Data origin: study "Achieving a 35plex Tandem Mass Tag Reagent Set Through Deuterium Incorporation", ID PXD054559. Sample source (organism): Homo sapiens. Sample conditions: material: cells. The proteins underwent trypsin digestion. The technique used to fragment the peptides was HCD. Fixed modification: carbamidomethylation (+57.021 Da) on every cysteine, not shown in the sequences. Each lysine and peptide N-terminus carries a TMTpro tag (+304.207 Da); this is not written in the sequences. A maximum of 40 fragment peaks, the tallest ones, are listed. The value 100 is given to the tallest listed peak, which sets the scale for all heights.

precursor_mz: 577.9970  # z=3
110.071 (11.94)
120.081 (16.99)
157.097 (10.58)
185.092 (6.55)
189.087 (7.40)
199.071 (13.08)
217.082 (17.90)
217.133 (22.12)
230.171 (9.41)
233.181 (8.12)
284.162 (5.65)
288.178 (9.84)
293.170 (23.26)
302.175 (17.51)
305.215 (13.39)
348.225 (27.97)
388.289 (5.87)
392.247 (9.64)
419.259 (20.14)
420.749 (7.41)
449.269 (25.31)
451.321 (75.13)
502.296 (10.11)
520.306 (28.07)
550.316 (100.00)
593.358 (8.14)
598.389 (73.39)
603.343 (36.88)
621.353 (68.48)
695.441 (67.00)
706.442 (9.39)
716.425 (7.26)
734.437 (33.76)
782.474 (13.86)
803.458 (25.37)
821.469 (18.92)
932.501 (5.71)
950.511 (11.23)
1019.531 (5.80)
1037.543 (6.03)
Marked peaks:
mz,ion
451.321,y1
598.389,y2
695.441,y3
348.225,y3++
782.474,y4
419.259,b1
520.306,b2
621.353,b3
734.437,b4
821.469,b5
950.511,b6
1037.543,b7
502.296,b2-H2O
603.343,b3-H2O
716.425,b4-H2O
803.458,b5-H2O
932.501,b6-H2O
1019.531,b7-H2O
593.358,a3
706.442,a4
157.097,internal-SP-CO
185.092,internal-SP
189.087,internal-SE-CO
199.071,internal-SE-H2O
217.082,internal-SE
120.081,immonium F
305.215,tag ion
Rank 1: NTTLSESPFK
Probability correct: 0.99
Next best: none found
Modifications: only the fixed ones
Chemical formula: C65[13C]14H128N14[15N]4O24
Calculated monoisotopic mass: 1730.9700 Da
Precursor mass error: -0.5 ppm
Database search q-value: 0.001
From protein: Inorganic pyrophosphatase (PPA1, Q15181)
Cleavage: one end was not made by the enzyme